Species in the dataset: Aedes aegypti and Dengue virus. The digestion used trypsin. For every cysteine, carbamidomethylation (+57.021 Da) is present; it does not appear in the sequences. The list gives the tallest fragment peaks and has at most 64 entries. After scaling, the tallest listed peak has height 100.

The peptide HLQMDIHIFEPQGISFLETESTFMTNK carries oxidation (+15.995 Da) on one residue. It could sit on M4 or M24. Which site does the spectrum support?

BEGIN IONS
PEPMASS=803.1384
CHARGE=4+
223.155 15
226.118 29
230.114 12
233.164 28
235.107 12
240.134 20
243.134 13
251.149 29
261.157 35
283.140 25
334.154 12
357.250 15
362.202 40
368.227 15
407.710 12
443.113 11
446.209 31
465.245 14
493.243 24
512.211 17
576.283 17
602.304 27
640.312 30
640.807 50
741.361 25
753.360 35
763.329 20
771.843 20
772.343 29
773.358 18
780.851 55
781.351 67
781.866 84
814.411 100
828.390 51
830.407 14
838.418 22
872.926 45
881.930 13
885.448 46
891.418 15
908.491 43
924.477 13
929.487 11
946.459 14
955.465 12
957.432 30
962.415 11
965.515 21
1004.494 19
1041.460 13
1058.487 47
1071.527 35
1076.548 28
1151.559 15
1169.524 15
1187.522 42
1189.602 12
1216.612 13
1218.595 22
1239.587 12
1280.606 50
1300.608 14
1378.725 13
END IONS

The location is M4: HLQM(ox)DIHIFEPQGISFLETESTFMTNK. The ions b10++ at 640.807, b13++ at 781.866 and y7+ at 828.390 fit M4 and not M24.

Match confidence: high, 99%
Identified fragments:
261.157 → y2+
362.202 → y3+
493.243 → y4+
640.312 → y5+
741.361 → y6+
828.390 → y7+
957.432 → y8+
1058.487 → y9+
1187.522 → y10+
1300.608 → y11+
251.149 → b2+
891.418 → b7+
446.209 → b7++
1004.494 → b8+
1151.559 → b9+
576.283 → b9++
1280.606 → b10+
640.807 → b10++
753.360 → b12++
781.866 → b13++
838.418 → b14++
881.930 → b15++
955.465 → b16++
1041.460 → y9-NH3+
1169.524 → y10-H2O+
1216.612 → b10-CH4SO+
773.358 → b13-NH3++
872.926 → b15-H2O++
946.459 → b16-H2O++
223.155 → a2+
226.118 → PQ internal
235.107 → SF internal
243.134 → LE internal
283.140 → PQG internal